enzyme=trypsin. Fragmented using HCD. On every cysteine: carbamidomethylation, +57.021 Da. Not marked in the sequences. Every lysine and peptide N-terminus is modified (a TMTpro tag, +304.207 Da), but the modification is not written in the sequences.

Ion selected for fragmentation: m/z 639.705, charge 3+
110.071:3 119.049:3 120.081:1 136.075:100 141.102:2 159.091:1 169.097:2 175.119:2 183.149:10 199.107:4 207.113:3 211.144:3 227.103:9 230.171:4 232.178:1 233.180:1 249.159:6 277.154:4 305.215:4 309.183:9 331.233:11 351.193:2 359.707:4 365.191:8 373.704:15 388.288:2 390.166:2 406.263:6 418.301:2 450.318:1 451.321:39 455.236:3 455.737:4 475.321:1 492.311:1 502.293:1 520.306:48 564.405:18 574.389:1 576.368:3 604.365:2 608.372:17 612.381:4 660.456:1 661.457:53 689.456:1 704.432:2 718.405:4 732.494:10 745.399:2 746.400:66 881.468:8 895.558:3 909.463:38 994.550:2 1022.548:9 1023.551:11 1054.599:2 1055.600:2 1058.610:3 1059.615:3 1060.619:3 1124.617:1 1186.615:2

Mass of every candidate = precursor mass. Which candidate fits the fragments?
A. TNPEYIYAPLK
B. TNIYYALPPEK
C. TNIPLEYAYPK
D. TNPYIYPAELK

Pick A, TNPEYIYAPLK.

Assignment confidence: firm
Fragment assignments:
136.075: Y immonium
141.102: AP-CO internal
169.097: AP internal
183.149: PL-CO internal
199.107: PE-CO internal
211.144: PL internal
227.103: PE internal
249.159: YI-CO internal
277.154: YI internal
305.215: tag ion
331.233: y3++
390.166: PEY internal
406.263: b1
451.321: y1
492.311: a2
502.293: b2-H2O
520.306: b2
564.405: y2
661.457: y3
718.405: a4
732.494: y4
746.400: b4
881.468: a5
895.558: y5
909.463: b5
994.550: a6
1022.548: b6
1023.551: b6 M+1